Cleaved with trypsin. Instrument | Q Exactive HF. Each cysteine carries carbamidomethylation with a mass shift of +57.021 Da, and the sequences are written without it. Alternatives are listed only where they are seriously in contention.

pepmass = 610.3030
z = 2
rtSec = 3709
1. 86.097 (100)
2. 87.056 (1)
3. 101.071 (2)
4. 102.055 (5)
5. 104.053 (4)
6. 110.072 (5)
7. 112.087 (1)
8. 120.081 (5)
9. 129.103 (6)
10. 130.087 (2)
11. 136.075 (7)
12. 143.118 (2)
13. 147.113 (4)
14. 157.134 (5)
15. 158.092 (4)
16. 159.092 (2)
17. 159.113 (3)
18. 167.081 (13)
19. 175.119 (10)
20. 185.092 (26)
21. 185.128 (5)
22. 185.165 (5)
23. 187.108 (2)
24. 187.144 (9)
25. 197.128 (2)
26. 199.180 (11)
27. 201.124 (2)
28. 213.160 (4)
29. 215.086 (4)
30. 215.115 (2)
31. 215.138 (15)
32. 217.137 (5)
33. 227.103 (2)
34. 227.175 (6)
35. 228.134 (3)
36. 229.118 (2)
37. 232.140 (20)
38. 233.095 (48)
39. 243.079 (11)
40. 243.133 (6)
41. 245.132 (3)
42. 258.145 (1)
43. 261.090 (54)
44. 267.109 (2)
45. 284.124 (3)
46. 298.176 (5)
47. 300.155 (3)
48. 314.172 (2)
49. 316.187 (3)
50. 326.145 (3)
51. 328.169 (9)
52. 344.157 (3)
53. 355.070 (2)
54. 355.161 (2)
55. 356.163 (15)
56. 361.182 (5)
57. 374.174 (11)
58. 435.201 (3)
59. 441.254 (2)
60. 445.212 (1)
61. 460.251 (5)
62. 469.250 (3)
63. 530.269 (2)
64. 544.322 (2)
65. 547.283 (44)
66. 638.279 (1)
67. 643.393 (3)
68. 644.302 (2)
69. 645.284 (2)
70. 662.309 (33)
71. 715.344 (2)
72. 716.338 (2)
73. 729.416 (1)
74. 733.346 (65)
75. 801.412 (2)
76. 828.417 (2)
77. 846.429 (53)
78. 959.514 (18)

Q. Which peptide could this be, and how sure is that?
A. EMILADSVEGR
Confidence: very high, 99%
Alternatives: none

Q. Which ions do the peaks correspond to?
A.
ion	m/z
imm. L/I	86.097
y7	733.346
b2	261.090
y8	846.429
a2	233.095
y5	547.283
y6	662.309
y2	232.140
y9	959.514
b3-H2O	356.163
internal-IL-CO	199.180
b2-H2O	243.079
b3	374.174
y1	175.119
internal-IL	227.175
y4	460.251
a1	102.055
internal-MI-CO	217.137
y3	361.182
internal-LA-CO	157.134
internal-LA	185.128
y1-NH3	158.092
imm. M	104.053
internal-SV-CO	159.113
internal-MI	245.132
y3-NH3	344.157
b4-H2O	469.250
internal-LAD	300.155
internal-VE-CO	201.124
internal-VE	229.118
y6-NH3	645.284
internal-SV	187.108
y6-H2O	644.302
y8-H2O	828.417
y2-NH3	215.115
imm. R-NH3	112.087